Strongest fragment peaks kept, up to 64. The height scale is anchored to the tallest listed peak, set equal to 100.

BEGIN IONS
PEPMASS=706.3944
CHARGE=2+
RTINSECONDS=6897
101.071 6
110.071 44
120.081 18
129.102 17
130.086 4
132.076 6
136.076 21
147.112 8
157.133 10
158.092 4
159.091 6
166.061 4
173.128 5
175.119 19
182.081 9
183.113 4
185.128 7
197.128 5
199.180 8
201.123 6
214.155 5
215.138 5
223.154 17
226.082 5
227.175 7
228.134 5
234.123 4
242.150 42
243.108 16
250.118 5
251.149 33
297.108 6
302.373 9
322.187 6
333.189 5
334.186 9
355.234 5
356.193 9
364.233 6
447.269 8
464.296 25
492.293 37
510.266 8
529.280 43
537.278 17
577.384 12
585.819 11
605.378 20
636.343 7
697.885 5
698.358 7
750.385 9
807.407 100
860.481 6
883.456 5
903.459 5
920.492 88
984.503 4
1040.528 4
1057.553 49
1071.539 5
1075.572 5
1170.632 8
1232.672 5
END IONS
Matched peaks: a2+ = 101.07, Imm-H = 110.07, Imm-F = 120.08, y1-NH3+ = 158.09, y1+ = 175.12, internal-IL-CO = 199.18, a3+ = 214.16, internal-LH-CO = 223.15, internal-IL = 227.18, b3+ = 242.15, internal-LH = 251.15, y3+ = 333.19, b4+ = 355.23, internal-ILH = 364.23, a5+ = 464.30, b5+ = 492.29, y10++ = 529.28, y5+ = 537.28, a6+ = 577.38, y11++ = 585.82, b6+ = 605.38, y6+ = 636.34, precursor-NH3++ = 697.89, y7+ = 750.39, y8+ = 807.41, y9-NH3+ = 903.46, y9+ = 920.49, y10-NH3+ = 1040.53, y10+ = 1057.55, y11+ = 1170.63
Best match: AGILHLGNVGFASR [confident]
Modifications: none
Formula: C63H102N20O17
Backbone bonds with an ion: 9 of 13
Cleavage: one end was not made by the enzyme
Order not fixed by the main ion series: A1-I3, G10-F11, A12-S13

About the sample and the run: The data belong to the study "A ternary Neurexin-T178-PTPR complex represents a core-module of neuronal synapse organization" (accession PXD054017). Species listed for the study: Mus musculus and Rattus norvegicus. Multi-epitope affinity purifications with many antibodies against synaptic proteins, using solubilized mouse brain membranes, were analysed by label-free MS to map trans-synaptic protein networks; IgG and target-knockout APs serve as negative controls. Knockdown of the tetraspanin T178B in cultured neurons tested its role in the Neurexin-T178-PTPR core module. Sample details: material: brain membrane fraction; treatment: none (input membranes); method: Q Exactive HF-X, HCD top25. Digest: trypsin. Dissociation method: HCD.